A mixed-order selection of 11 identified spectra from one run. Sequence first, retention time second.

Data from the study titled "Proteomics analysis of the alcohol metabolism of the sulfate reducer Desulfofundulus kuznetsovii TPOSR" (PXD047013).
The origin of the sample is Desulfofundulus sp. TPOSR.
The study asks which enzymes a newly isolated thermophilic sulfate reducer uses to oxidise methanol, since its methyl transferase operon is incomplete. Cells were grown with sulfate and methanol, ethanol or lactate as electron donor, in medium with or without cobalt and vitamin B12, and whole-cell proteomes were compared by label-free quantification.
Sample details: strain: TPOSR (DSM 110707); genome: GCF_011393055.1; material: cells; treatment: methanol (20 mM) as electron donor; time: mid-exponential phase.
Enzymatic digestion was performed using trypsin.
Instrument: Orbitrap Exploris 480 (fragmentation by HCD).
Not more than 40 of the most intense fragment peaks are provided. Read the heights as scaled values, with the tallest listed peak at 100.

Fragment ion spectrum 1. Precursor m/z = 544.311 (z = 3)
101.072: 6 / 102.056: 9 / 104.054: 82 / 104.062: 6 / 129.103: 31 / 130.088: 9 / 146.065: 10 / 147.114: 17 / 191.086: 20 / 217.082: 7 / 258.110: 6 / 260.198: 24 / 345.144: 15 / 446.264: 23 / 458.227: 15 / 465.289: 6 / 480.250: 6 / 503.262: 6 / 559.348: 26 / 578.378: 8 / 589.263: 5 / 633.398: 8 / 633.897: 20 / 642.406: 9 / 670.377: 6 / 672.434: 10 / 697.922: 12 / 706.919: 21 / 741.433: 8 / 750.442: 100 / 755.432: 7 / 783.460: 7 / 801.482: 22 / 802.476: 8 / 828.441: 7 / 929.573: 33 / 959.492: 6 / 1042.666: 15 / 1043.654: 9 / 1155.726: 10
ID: MSEQLLKEILGELK
Match confidence: confident
Peak identities: 101.072 is immonium Q | 102.056 is immonium E | 104.054 is immonium M | 129.103 is y1-H2O+ | 130.088 is y1-NH3+ | 147.114 is y1+ | 191.086 is a2+ | 217.082 is int. SE | 258.110 is int. EQ | 260.198 is y2+ | 345.144 is int. SEQ | 446.264 is y4+ | 458.227 is int. SEQL | 465.289 is y8++ | 480.250 is b8++ | 559.348 is y5+ | 578.378 is y10++ | 589.263 is b5+ | 633.398 is y11-H2O++ | 633.897 is y11-NH3++ | 642.406 is y11++ | 672.434 is y6+ | 697.922 is y12-H2O++ | 706.919 is y12++ | 741.433 is y13-H2O++ | 750.442 is y13++ | 783.460 is y7-H2O+ | 801.482 is y7+ | 929.573 is y8+ | 959.492 is b8+ | 1042.666 is y9+
Recorded at 43.5 min

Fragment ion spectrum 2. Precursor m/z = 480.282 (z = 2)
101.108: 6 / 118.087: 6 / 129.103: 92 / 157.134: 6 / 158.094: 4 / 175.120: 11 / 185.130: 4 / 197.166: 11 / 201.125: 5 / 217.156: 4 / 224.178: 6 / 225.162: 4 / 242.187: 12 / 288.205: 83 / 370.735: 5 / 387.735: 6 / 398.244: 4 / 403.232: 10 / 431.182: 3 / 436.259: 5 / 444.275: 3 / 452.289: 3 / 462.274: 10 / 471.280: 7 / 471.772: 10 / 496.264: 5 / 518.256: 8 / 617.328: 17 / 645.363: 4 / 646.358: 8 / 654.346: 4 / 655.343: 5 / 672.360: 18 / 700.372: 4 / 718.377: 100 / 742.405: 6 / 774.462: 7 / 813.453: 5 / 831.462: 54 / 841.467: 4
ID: KLTVDDIR
Match confidence: confident
Peak identities: 101.108 is a1+ | 158.094 is y1-NH3+ | 175.120 is y1+ | 201.125 is int. TV | 224.178 is b2-H2O+ | 225.162 is b2-NH3+ | 242.187 is b2+ | 288.205 is y2+ | 403.232 is y3+ | 431.182 is int. TVDD | 471.280 is p-H2O++ | 471.772 is p-NH3++ | 518.256 is y4+ | 617.328 is y5+ | 654.346 is b6-H2O+ | 672.360 is b6+ | 700.372 is y6-H2O+ | 718.377 is y6+ | 813.453 is y7-H2O+ | 831.462 is y7+
Recorded at 14.9 min

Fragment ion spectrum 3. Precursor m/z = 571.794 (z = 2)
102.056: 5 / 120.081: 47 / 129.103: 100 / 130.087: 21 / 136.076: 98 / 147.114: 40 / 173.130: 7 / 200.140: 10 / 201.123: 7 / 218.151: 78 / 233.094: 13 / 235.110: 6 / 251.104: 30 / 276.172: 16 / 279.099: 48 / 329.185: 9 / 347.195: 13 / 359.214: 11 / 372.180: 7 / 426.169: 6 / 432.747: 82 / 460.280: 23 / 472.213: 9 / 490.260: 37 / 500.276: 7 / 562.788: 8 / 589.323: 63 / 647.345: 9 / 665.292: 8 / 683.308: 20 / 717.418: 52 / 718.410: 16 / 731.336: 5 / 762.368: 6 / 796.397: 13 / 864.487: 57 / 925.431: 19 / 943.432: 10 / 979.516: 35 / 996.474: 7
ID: YDFKEIEAK
Match confidence: confident
Peak identities: 102.056 is immonium E | 120.081 is immonium F | 129.103 is y1-H2O+ | 130.087 is y1-NH3+ | 136.076 is immonium Y | 147.114 is y1+ | 200.140 is y2-H2O+ | 201.123 is y2-NH3+ | 218.151 is y2+ | 251.104 is a2+ | 276.172 is int. FK | 279.099 is b2+ | 329.185 is y3-H2O+ | 347.195 is y3+ | 359.214 is y6++ | 372.180 is int. EIE | 426.169 is b3+ | 432.747 is y7++ | 460.280 is y4+ | 490.260 is y8++ | 500.276 is int. KEIE | 562.788 is p-H2O++ | 589.323 is y5+ | 665.292 is b5-H2O+ | 683.308 is b5+ | 717.418 is y6+ | 796.397 is b6+ | 864.487 is y7+ | 925.431 is b7+ | 979.516 is y8+ | 996.474 is b8+
Recorded at 19.7 min

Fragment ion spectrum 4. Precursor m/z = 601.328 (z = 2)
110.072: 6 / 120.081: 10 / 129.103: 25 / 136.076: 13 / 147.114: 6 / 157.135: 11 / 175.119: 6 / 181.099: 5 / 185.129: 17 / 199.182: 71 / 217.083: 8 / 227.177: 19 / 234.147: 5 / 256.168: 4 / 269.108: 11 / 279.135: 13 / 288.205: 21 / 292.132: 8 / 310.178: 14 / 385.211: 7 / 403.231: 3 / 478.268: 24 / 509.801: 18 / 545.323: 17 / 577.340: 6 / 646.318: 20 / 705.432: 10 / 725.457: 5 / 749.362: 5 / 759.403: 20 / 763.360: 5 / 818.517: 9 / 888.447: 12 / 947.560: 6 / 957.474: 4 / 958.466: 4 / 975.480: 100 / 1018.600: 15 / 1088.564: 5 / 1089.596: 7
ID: LISEINEDLR
Match confidence: confident
Peak identities: 175.119 is y1+ | 199.182 is a2+ | 217.083 is int. SE | 227.177 is b2+ | 288.205 is y2+ | 403.231 is y3+ | 646.318 is y5+ | 759.403 is y6+ | 888.447 is y7+ | 957.474 is y8-H2O+ | 975.480 is y8+ | 1088.564 is y9+
Further peaks fit a co-eluting peptide: IAAELKVPFSK [z=2] - 147.114 is y1+ | 185.129 is b2+ | 234.147 is y2+ | 256.168 is b3+ | 385.211 is b4+ | 478.268 is y4+ | 577.340 is y5+ | 705.432 is y6+ | 725.457 is b7+ | 818.517 is y7+ | 947.560 is y8+ | 1018.600 is y9+
Recorded at 24.7 min

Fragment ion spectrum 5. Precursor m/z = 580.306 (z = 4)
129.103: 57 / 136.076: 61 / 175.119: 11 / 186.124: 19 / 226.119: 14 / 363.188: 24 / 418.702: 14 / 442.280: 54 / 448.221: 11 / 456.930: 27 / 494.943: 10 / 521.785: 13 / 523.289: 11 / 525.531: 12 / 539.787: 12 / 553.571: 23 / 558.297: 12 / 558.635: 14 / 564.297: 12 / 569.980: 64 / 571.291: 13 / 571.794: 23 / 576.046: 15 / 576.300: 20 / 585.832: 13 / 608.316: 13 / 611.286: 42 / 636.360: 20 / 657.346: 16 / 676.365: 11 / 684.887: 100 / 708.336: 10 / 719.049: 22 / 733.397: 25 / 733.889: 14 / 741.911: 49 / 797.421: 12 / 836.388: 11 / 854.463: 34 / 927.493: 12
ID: FGKYDPQNPTKDRITDIGPR
Match confidence: confident
Peak identities: 136.076 is immonium Y | 175.119 is y1+ | 186.124 is int. GK | 226.119 is int. PQ | 418.702 is b7++ | 442.280 is y4+ | 456.930 is y12+++ | 494.943 is y13+++ | 521.785 is y9++ | 569.980 is y15+++ | 576.046 is p-NH3++++ | 576.300 is p-NH3++++ isotope | 585.832 is y10++ | 608.316 is y16+++ | 611.286 is b5+ | 636.360 is y11++ | 676.365 is y12-NH3++ | 684.887 is y12++ | 708.336 is b6+ | 733.397 is y13-NH3++ | 741.911 is y13++ | 797.421 is y14-NH3++ | 836.388 is b7+ | 854.463 is y15++
Recorded at 19.9 min

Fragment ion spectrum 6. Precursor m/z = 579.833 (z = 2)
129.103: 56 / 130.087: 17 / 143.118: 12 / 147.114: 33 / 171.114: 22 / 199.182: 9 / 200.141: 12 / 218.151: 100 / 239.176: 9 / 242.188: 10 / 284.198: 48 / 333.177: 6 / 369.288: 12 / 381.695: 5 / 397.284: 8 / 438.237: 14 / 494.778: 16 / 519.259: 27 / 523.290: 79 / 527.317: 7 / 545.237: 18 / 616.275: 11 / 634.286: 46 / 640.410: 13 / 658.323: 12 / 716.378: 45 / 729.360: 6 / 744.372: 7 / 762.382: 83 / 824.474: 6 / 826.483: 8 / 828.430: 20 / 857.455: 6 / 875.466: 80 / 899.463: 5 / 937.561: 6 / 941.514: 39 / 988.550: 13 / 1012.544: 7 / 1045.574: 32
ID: IGIIKDWDAK
Match confidence: confident
Peak identities: 129.103 is y1-H2O+ | 130.087 is y1-NH3+ | 143.118 is a2+ | 147.114 is y1+ | 171.114 is b2+ | 200.141 is y2-H2O+ | 218.151 is y2+ | 242.188 is int. IK | 284.198 is b3+ | 333.177 is y3+ | 369.288 is a4+ | 381.695 is y6++ | 397.284 is b4+ | 438.237 is y7++ | 494.778 is y8++ | 519.259 is y4+ | 523.290 is y9++ | 545.237 is int. KDWD | 616.275 is y5-H2O+ | 634.286 is y5+ | 640.410 is b6+ | 744.372 is y6-H2O+ | 762.382 is y6+ | 826.483 is b7+ | 857.455 is y7-H2O+ | 875.466 is y7+ | 941.514 is b8+ | 988.550 is y8+ | 1012.544 is b9+ | 1045.574 is y9+
Recorded at 23.8 min

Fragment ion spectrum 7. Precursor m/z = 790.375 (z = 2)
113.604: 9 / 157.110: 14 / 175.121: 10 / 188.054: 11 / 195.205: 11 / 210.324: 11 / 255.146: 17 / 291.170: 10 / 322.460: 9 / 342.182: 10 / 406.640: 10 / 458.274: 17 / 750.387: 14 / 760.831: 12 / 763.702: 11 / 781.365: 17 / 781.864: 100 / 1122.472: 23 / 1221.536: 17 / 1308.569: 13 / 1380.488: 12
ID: RQGEETEYEVSPR
Match confidence: confident
Peak identities: 157.110 is y1-H2O+ | 175.121 is y1+ | 255.146 is y2-NH3+ | 342.182 is b3+ | 458.274 is y4+ | 750.387 is y6+ | 781.365 is p-H2O++ | 781.864 is p-NH3++ | 1122.472 is b9+ | 1221.536 is b10+ | 1308.569 is b11+
Recorded at 12.2 min

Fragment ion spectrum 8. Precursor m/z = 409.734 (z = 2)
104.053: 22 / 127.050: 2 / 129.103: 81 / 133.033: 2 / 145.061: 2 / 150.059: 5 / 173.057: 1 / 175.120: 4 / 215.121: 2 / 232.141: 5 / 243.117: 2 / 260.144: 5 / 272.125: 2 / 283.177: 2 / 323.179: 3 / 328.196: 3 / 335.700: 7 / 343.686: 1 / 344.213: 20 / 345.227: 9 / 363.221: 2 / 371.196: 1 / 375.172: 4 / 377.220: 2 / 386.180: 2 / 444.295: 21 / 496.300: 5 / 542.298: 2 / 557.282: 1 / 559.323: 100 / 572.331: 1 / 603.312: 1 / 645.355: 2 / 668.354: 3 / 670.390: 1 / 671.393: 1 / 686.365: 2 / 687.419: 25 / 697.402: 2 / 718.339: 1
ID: MKDVLGR
Match confidence: confident
Peak identities: 104.053 is immonium M | 175.120 is y1+ | 232.141 is y2+ | 243.117 is b2-NH3+ | 260.144 is b2+ | 328.196 is y3-NH3+ | 335.700 is y6-NH3++ | 344.213 is y6++ | 345.227 is y3+ | 375.172 is b3+ | 444.295 is y4+ | 542.298 is y5-NH3+ | 559.323 is y5+ | 670.390 is y6-NH3+ | 687.419 is y6+
Recorded at 12.1 min

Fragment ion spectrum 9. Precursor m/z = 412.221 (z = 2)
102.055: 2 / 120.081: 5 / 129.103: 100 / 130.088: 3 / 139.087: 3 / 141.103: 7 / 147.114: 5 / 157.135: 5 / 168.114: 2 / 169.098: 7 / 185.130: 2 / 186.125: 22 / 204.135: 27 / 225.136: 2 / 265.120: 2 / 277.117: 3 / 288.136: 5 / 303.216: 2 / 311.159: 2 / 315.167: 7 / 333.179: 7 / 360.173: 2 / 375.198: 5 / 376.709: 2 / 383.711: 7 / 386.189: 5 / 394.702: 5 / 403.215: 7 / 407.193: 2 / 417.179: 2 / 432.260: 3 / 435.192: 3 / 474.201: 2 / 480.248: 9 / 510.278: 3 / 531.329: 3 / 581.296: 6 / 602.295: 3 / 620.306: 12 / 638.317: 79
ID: GKGTFEGK
Match confidence: confident
Peak identities: 102.055 is immonium E | 120.081 is immonium F | 129.103 is y1-H2O+ | 130.088 is y1-NH3+ | 147.114 is y1+ | 168.114 is b2-H2O+ | 169.098 is b2-NH3+ | 186.125 is b2+ | 204.135 is y2+ | 225.136 is b3-H2O+ | 277.117 is int. FE | 315.167 is y3-H2O+ | 333.179 is y3+ | 375.198 is y7-NH3++ | 383.711 is y7++ | 403.215 is p-H2O++ | 435.192 is int. GTFE | 480.248 is y4+ | 581.296 is y5+ | 602.295 is b6-H2O+ | 620.306 is b6+ | 638.317 is y6+
Recorded at 6.7 min

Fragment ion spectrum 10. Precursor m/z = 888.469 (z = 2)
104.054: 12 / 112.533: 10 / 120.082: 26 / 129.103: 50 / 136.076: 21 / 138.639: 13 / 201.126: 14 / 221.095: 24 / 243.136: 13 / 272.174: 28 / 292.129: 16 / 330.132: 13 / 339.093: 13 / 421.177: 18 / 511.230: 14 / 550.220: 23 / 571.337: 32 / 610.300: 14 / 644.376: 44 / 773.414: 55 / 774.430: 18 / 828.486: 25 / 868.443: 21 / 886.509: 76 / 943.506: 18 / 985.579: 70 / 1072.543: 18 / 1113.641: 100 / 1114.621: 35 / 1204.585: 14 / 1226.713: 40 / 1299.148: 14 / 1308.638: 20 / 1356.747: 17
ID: YGAEEIQVLEGLEAVR
Match confidence: confident
Peak identities: 136.076 is immonium Y | 221.095 is b2+ | 243.136 is int. EI | 292.129 is b3+ | 330.132 is int. AEE | 421.177 is b4+ | 550.220 is b5+ | 644.376 is y6+ | 773.414 is y7+ | 886.509 is y8+ | 985.579 is y9+ | 1113.641 is y10+ | 1226.713 is y11+
Recorded at 41.1 min

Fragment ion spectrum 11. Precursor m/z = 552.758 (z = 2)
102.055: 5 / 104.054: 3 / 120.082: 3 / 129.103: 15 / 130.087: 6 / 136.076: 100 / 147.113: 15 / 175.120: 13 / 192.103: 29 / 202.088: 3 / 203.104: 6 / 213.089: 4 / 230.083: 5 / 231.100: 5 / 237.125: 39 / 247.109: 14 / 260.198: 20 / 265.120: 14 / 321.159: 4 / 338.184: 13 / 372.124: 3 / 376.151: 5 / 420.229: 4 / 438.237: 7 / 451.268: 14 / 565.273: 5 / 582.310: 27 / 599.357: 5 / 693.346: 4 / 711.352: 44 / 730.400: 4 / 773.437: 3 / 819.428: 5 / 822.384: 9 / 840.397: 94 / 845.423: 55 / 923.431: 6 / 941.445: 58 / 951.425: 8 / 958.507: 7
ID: YTEEMLYR
Match confidence: confident
Peak identities: 102.055 is immonium E | 104.054 is immonium M | 136.076 is immonium Y | 175.120 is y1+ | 203.104 is int. TE-CO | 213.089 is int. TE-H2O | 231.100 is int. TE | 237.125 is a2+ | 247.109 is b2-H2O+ | 265.120 is b2+ | 321.159 is y2-NH3+ | 338.184 is y2+ | 376.151 is b3-H2O+ | 451.268 is y3+ | 582.310 is y4+ | 693.346 is y5-H2O+ | 711.352 is y5+ | 822.384 is y6-H2O+ | 840.397 is y6+ | 923.431 is y7-H2O+ | 941.445 is y7+
Recorded at 21.4 min